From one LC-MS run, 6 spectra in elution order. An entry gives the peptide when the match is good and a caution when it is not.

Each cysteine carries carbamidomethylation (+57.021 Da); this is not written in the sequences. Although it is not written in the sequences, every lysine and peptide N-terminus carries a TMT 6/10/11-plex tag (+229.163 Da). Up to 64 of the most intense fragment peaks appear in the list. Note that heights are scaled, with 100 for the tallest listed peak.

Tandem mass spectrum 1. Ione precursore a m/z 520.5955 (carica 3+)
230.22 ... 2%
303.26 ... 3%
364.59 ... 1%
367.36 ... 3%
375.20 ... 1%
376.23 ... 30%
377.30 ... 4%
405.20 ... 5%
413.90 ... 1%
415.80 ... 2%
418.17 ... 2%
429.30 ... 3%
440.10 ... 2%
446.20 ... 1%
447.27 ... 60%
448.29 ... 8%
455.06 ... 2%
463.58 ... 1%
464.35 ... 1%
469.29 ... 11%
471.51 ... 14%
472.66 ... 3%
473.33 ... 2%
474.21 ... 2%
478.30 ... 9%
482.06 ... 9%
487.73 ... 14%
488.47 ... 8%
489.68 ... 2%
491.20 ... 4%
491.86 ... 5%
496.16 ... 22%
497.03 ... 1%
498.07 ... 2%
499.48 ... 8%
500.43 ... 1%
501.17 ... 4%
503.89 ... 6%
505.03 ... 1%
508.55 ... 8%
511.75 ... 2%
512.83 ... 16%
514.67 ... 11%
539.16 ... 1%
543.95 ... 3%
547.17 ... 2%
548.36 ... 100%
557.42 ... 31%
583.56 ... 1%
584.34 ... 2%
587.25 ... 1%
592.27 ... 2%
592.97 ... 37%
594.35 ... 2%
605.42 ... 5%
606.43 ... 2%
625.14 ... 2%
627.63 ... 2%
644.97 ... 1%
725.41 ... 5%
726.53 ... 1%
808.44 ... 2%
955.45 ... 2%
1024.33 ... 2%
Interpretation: AGS(ph)AETESAAK - 98%
Mods: phosphorylation on S3
Elemental formula: C56[13C]8H109N14[15N]2O26P
Taxon: Mus musculus
Explained peaks:
230.22 ... 2% <?>
303.26 ... 3% <y4^2>
364.59 ... 1% <?>
367.36 ... 3% <?>
375.20 ... 1% <?>
376.23 ... 30% <y1>
377.30 ... 4% <y1 13C>
405.20 ... 5% <?>
413.90 ... 1% <?>
415.80 ... 2% <?>
418.17 ... 2% <?>
429.30 ... 3% <?>
440.10 ... 2% <?>
446.20 ... 1% <?>
447.27 ... 60% <y2>
448.29 ... 8% <y2 13C>
455.06 ... 2% <?>
463.58 ... 1% <?>
464.35 ... 1% <?>
469.29 ... 11% <b7-H2O^2>
471.51 ... 14% <?>
472.66 ... 3% <?>
473.33 ... 2% <?>
474.21 ... 2% <?>
478.30 ... 9% <b7^2>
482.06 ... 9% <?>
487.73 ... 14% <?>
488.47 ... 8% <?>
489.68 ... 2% <?>
491.20 ... 4% <?>
491.86 ... 5% <?>
496.16 ... 22% <?>
497.03 ... 1% <?>
498.07 ... 2% <?>
499.48 ... 8% <?>
500.43 ... 1% <?>
501.17 ... 4% <?>
503.89 ... 6% <?>
505.03 ... 1% <?>
508.55 ... 8% <b9-H3PO4^2>
511.75 ... 2% <?>
512.83 ... 16% <b8-H2O^2>
514.67 ... 11% <precursor-H2O^3>
539.16 ... 1% <?>
543.95 ... 3% <b10-H3PO4^2>
547.17 ... 2% <?>
548.36 ... 100% <b9-H2O^2>
557.42 ... 31% <b9^2>
583.56 ... 1% <?>
584.34 ... 2% <?>
587.25 ... 1% <?>
592.27 ... 2% <?>
592.97 ... 37% <b10^2>
594.35 ... 2% <?>
605.42 ... 5% <y4>
606.43 ... 2% <y4 13C>
625.14 ... 2% <?>
627.63 ... 2% <?>
644.97 ... 1% <?>
725.41 ... 5% <b5>
726.53 ... 1% <b5 13C>
808.44 ... 2% <b6-H2O>
955.45 ... 2% <b7>
1024.33 ... 2% <?>

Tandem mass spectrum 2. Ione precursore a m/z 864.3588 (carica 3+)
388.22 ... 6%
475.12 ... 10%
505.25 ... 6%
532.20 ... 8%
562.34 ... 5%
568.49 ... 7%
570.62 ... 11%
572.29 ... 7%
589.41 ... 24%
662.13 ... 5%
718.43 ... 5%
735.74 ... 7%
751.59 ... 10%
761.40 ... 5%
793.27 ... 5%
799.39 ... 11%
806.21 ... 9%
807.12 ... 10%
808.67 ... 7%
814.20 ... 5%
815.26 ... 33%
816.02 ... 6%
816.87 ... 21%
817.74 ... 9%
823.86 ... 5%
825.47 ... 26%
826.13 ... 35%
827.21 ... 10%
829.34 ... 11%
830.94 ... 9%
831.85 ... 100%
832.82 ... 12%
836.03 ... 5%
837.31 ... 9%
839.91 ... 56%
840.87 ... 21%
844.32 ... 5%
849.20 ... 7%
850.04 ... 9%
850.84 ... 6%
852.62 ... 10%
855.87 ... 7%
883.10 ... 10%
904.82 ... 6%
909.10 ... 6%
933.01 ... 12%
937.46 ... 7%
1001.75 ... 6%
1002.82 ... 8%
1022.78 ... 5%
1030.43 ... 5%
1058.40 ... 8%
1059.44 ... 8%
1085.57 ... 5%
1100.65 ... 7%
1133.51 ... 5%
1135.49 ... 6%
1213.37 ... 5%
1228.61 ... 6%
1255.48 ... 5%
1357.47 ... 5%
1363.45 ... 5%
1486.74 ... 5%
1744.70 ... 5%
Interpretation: AGPLGGS(ph)SYEEEEEEEGGGGGER - 45%; or AGPLGGSS(ph)YEEEEEEEGGGGGER - 30%; or AGPLGGSSY(ph)EEEEEEEGGGGGER - 25%
Taxon: Mus musculus
Explained peaks (first sequence):
388.22 ... 6% <?>
475.12 ... 10% <y5>
505.25 ... 6% <?>
532.20 ... 8% <y6>
562.34 ... 5% <?>
568.49 ... 7% <b4>
570.62 ... 11% <?>
572.29 ... 7% <y7-NH3>
589.41 ... 24% <y7>
662.13 ... 5% <?>
718.43 ... 5% <y8>
735.74 ... 7% <?>
751.59 ... 10% <b7-H3PO4>
761.40 ... 5% <?>
793.27 ... 5% <?>
799.39 ... 11% <b13-H2O^2>
806.21 ... 9% <?>
807.12 ... 10% <?>
808.67 ... 7% <b13^2>
814.20 ... 5% <?>
815.26 ... 33% <?>
816.02 ... 6% <?>
816.87 ... 21% <?>
817.74 ... 9% <?>
823.86 ... 5% <b14-H3PO4^2>
825.47 ... 26% <?>
826.13 ... 35% <?>
827.21 ... 10% <?>
829.34 ... 11% <y9-H2O>
830.94 ... 9% <?>
831.85 ... 100% <precursor-H3PO4^3>
832.82 ... 12% <?>
836.03 ... 5% <?>
837.31 ... 9% <?>
839.91 ... 56% <?>
840.87 ... 21% <?>
844.32 ... 5% <?>
849.20 ... 7% <?>
850.04 ... 9% <?>
850.84 ... 6% <?>
852.62 ... 10% <?>
855.87 ... 7% <?>
883.10 ... 10% <?>
904.82 ... 6% <?>
909.10 ... 6% <?>
933.01 ... 12% <?>
937.46 ... 7% <b15^2>
1001.75 ... 6% <?>
1002.82 ... 8% <?>
1022.78 ... 5% <?>
1030.43 ... 5% <b17^2>
1058.40 ... 8% <?>
1059.44 ... 8% <?>
1085.57 ... 5% <?>
1100.65 ... 7% <?>
1133.51 ... 5% <?>
1135.49 ... 6% <b21-H2O^2>
1213.37 ... 5% <?>
1228.61 ... 6% <b10>
1255.48 ... 5% <?>
1357.47 ... 5% <b11>
1363.45 ... 5% <y13>
1486.74 ... 5% <b12>
1744.70 ... 5% <b14>

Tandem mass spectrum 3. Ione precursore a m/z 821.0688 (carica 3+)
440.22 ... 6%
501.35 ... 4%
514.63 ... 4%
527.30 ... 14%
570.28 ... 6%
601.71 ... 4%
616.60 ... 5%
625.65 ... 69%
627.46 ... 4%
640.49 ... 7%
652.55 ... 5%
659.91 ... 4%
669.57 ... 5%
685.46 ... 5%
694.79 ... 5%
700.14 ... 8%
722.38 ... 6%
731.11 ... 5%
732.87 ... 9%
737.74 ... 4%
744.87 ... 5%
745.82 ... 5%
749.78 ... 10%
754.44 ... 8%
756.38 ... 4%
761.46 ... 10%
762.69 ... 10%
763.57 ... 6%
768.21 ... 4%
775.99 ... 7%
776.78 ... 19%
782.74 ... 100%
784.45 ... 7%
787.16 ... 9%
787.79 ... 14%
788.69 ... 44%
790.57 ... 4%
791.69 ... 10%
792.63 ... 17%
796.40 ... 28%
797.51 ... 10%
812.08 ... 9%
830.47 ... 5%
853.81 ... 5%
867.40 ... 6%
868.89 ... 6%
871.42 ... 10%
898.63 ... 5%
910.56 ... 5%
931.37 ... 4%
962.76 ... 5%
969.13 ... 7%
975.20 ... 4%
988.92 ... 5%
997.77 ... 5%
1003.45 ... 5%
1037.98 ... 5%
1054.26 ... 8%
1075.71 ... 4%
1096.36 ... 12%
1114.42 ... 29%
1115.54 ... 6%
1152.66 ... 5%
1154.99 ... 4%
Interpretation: LGGAVEDSSS(ph)PPSTLNLSGAHR - 70%; or LGGAVEDS(ph)SSPPSTLNLSGAHR - 15%; or LGGAVEDSS(ph)SPPSTLNLSGAHR - 10%
Taxon: Mus musculus
Explained peaks (first sequence):
440.22 ... 6% <y4>
501.35 ... 4% <?>
514.63 ... 4% <?>
527.30 ... 14% <y5>
570.28 ... 6% <?>
601.71 ... 4% <?>
616.60 ... 5% <?>
625.65 ... 69% <y12^2>
627.46 ... 4% <b5>
640.49 ... 7% <y6>
652.55 ... 5% <?>
659.91 ... 4% <y13-H3PO4^2>
669.57 ... 5% <?>
685.46 ... 5% <?>
694.79 ... 5% <?>
700.14 ... 8% <?>
722.38 ... 6% <?>
731.11 ... 5% <?>
732.87 ... 9% <?>
737.74 ... 4% <?>
744.87 ... 5% <?>
745.82 ... 5% <?>
749.78 ... 10% <?>
754.44 ... 8% <y7>
756.38 ... 4% <b6>
761.46 ... 10% <?>
762.69 ... 10% <?>
763.57 ... 6% <?>
768.21 ... 4% <?>
775.99 ... 7% <?>
776.78 ... 19% <?>
782.74 ... 100% <?>
784.45 ... 7% <?>
787.16 ... 9% <?>
787.79 ... 14% <?>
788.69 ... 44% <precursor-H3PO4^3>
790.57 ... 4% <?>
791.69 ... 10% <?>
792.63 ... 17% <?>
796.40 ... 28% <?>
797.51 ... 10% <?>
812.08 ... 9% <?>
830.47 ... 5% <?>
853.81 ... 5% <?>
867.40 ... 6% <y8>
868.89 ... 6% <?>
871.42 ... 10% <b7>
898.63 ... 5% <?>
910.56 ... 5% <?>
931.37 ... 4% <?>
962.76 ... 5% <?>
969.13 ... 7% <?>
975.20 ... 4% <?>
988.92 ... 5% <?>
997.77 ... 5% <?>
1003.45 ... 5% <?>
1037.98 ... 5% <?>
1054.26 ... 8% <?>
1075.71 ... 4% <?>
1096.36 ... 12% <?>
1114.42 ... 29% <?>
1115.54 ... 6% <?>
1152.66 ... 5% <y11>
1154.99 ... 4% <?>

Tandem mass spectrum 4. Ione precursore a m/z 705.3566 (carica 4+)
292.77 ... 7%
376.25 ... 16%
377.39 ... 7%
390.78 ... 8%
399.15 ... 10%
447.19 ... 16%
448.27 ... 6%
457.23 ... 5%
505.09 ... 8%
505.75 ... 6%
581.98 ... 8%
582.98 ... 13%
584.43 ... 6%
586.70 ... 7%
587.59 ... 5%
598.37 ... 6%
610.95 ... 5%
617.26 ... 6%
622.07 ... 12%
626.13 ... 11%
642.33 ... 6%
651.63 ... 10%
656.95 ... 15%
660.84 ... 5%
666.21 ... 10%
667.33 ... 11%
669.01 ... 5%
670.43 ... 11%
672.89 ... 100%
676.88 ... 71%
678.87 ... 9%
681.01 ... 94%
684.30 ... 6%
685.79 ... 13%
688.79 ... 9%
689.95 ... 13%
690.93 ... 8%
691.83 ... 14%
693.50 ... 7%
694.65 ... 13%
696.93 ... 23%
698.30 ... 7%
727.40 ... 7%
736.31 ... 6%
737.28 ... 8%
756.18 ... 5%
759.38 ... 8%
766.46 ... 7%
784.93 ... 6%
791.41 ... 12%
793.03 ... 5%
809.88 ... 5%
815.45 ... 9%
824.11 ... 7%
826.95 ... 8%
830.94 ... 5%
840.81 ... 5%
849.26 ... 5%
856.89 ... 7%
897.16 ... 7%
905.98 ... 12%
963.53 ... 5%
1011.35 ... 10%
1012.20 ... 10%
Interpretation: NVIIWGNHSS(ph)TQYPDVNHAK - 35%; or NVIIWGNHSSTQY(ph)PDVNHAK - 25%; or NVIIWGNHSST(ph)QYPDVNHAK - 20%; or NVIIWGNHS(ph)STQYPDVNHAK - 15%
Taxon: Mus musculus
Explained peaks (first sequence):
292.77 ... 7% <?>
376.25 ... 16% <y1>
377.39 ... 7% <?>
390.78 ... 8% <?>
399.15 ... 10% <?>
447.19 ... 16% <y2>
448.27 ... 6% <y2 13C>
457.23 ... 5% <?>
505.09 ... 8% <?>
505.75 ... 6% <?>
581.98 ... 8% <?>
582.98 ... 13% <?>
584.43 ... 6% <y3>
586.70 ... 7% <?>
587.59 ... 5% <?>
598.37 ... 6% <?>
610.95 ... 5% <?>
617.26 ... 6% <?>
622.07 ... 12% <?>
626.13 ... 11% <b9^2>
642.33 ... 6% <?>
651.63 ... 10% <?>
656.95 ... 15% <?>
660.84 ... 5% <?>
666.21 ... 10% <?>
667.33 ... 11% <?>
669.01 ... 5% <?>
670.43 ... 11% <?>
672.89 ... 100% <?>
676.88 ... 71% <?>
678.87 ... 9% <?>
681.01 ... 94% <precursor-H3PO4^4>
684.30 ... 6% <?>
685.79 ... 13% <?>
688.79 ... 9% <?>
689.95 ... 13% <?>
690.93 ... 8% <?>
691.83 ... 14% <?>
693.50 ... 7% <?>
694.65 ... 13% <?>
696.93 ... 23% <?>
698.30 ... 7% <y4>
727.40 ... 7% <?>
736.31 ... 6% <?>
737.28 ... 8% <?>
756.18 ... 5% <?>
759.38 ... 8% <?>
766.46 ... 7% <?>
784.93 ... 6% <y11^2>
791.41 ... 12% <?>
793.03 ... 5% <?>
809.88 ... 5% <?>
815.45 ... 9% <?>
824.11 ... 7% <b12^2>
826.95 ... 8% <?>
830.94 ... 5% <?>
840.81 ... 5% <?>
849.26 ... 5% <?>
856.89 ... 7% <?>
897.16 ... 7% <?>
905.98 ... 12% <?>
963.53 ... 5% <?>
1011.35 ... 10% <b15^2>
1012.20 ... 10% <?>

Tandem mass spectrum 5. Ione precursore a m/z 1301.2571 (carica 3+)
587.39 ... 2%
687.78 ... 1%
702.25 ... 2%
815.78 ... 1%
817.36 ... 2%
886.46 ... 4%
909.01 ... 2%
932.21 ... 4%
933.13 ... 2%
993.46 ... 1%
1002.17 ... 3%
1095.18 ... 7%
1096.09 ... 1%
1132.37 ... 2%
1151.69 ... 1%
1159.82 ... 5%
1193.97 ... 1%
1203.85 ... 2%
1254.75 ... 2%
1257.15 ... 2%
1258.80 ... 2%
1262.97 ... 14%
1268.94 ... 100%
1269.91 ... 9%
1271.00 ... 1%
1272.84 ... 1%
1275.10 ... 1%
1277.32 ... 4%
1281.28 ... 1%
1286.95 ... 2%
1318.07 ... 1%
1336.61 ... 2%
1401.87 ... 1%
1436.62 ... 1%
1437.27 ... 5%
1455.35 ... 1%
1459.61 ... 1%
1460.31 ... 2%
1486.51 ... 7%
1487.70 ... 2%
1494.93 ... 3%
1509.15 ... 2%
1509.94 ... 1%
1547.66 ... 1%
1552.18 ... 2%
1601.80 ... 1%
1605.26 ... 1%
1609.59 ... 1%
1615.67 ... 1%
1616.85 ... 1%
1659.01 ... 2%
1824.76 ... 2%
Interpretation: GGQDDDDAETGLT(ph)EGEGEGEEEKEPENLGK - 50%; or GGQDDDDAET(ph)GLTEGEGEGEEEKEPENLGK - 40%
Explained peaks (first sequence):
587.39 ... 2% <b4>
687.78 ... 1% <?>
702.25 ... 2% <b5>
815.78 ... 1% <?>
817.36 ... 2% <b6>
886.46 ... 4% <y6>
909.01 ... 2% <y12^2>
932.21 ... 4% <b7>
933.13 ... 2% <b7 13C>
993.46 ... 1% <?>
1002.17 ... 3% <y14^2>
1095.18 ... 7% <y16^2>
1096.09 ... 1% <?>
1132.37 ... 2% <?>
1151.69 ... 1% <?>
1159.82 ... 5% <y17^2>
1193.97 ... 1% <?>
1203.85 ... 2% <?>
1254.75 ... 2% <?>
1257.15 ... 2% <?>
1258.80 ... 2% <?>
1262.97 ... 14% <?>
1268.94 ... 100% <precursor-H3PO4^3>
1269.91 ... 9% <?>
1271.00 ... 1% <?>
1272.84 ... 1% <?>
1275.10 ... 1% <?>
1277.32 ... 4% <?>
1281.28 ... 1% <?>
1286.95 ... 2% <?>
1318.07 ... 1% <?>
1336.61 ... 2% <?>
1401.87 ... 1% <?>
1436.62 ... 1% <?>
1437.27 ... 5% <?>
1455.35 ... 1% <?>
1459.61 ... 1% <?>
1460.31 ... 2% <?>
1486.51 ... 7% <b13-H3PO4>
1487.70 ... 2% <b13-H3PO4 13C>
1494.93 ... 3% <?>
1509.15 ... 2% <?>
1509.94 ... 1% <?>
1547.66 ... 1% <?>
1552.18 ... 2% <y25-H3PO4^2>
1601.80 ... 1% <?>
1605.26 ... 1% <?>
1609.59 ... 1% <?>
1615.67 ... 1% <?>
1616.85 ... 1% <?>
1659.01 ... 2% <?>
1824.76 ... 2% <?>

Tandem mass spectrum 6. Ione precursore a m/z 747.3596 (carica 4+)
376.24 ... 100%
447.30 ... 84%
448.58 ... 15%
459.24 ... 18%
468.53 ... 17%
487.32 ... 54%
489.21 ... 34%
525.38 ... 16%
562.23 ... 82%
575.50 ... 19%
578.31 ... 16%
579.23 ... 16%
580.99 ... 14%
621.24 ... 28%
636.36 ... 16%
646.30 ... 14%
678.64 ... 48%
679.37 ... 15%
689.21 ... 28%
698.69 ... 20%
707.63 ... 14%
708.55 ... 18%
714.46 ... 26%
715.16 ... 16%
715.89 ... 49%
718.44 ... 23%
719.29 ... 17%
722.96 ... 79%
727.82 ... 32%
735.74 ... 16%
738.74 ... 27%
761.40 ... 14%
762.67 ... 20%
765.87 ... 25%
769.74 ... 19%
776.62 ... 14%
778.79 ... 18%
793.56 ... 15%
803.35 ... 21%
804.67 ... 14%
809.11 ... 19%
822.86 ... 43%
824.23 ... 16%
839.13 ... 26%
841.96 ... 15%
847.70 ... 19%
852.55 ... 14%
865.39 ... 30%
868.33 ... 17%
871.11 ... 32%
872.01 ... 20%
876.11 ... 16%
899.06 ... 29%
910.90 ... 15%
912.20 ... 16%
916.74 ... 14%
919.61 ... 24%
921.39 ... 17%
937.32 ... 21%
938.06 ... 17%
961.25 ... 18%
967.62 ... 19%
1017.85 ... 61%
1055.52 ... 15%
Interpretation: GSLPPAALES(ph)SDSTNTTIEDEDAK - 25%; or GSLPPAALESS(ph)DSTNTTIEDEDAK - 25%; or GSLPPAALESSDS(ph)TNTTIEDEDAK - 20%; or GSLPPAALESSDST(ph)NTTIEDEDAK - 5%; or something else - 25%
Explained peaks (first sequence):
376.24 ... 100% <y1>
447.30 ... 84% <y2>
448.58 ... 15% <?>
459.24 ... 18% <a3>
468.53 ... 17% <?>
487.32 ... 54% <b3>
489.21 ... 34% <?>
525.38 ... 16% <?>
562.23 ... 82% <y3>
575.50 ... 19% <?>
578.31 ... 16% <?>
579.23 ... 16% <?>
580.99 ... 14% <?>
621.24 ... 28% <?>
636.36 ... 16% <?>
646.30 ... 14% <?>
678.64 ... 48% <?>
679.37 ... 15% <?>
689.21 ... 28% <?>
698.69 ... 20% <?>
707.63 ... 14% <?>
708.55 ... 18% <?>
714.46 ... 26% <?>
715.16 ... 16% <?>
715.89 ... 49% <?>
718.44 ... 23% <?>
719.29 ... 17% <?>
722.96 ... 79% <precursor-H3PO4^4>
727.82 ... 32% <?>
735.74 ... 16% <?>
738.74 ... 27% <?>
761.40 ... 14% <b13^2>
762.67 ... 20% <?>
765.87 ... 25% <?>
769.74 ... 19% <?>
776.62 ... 14% <?>
778.79 ... 18% <?>
793.56 ... 15% <?>
803.35 ... 21% <?>
804.67 ... 14% <?>
809.11 ... 19% <?>
822.86 ... 43% <?>
824.23 ... 16% <?>
839.13 ... 26% <?>
841.96 ... 15% <?>
847.70 ... 19% <?>
852.55 ... 14% <?>
865.39 ... 30% <?>
868.33 ... 17% <?>
871.11 ... 32% <?>
872.01 ... 20% <?>
876.11 ... 16% <?>
899.06 ... 29% <?>
910.90 ... 15% <?>
912.20 ... 16% <?>
916.74 ... 14% <?>
919.61 ... 24% <b16^2>
921.39 ... 17% <?>
937.32 ... 21% <?>
938.06 ... 17% <?>
961.25 ... 18% <?>
967.62 ... 19% <?>
1017.85 ... 61% <?>
1055.52 ... 15% <?>

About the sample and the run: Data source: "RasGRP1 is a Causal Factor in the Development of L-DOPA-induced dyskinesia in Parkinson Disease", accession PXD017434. In terms of species, the sample is from Mus musculus. Striatum lysed in RIPA, acetone precipitated, reduced/alkylated, trypsin digested, TMT labelled and pooled; phosphopeptides enriched with Fe-NTA; nanoLC on PepMap C18 (240 min gradient), Orbitrap Fusion SPS-MS3. Peptides were produced with trypsin as the protease. MS/MS on Orbitrap Fusion, fragmentation by CID. Fragments were measured at unit resolution, so match them within 0.5 m/z.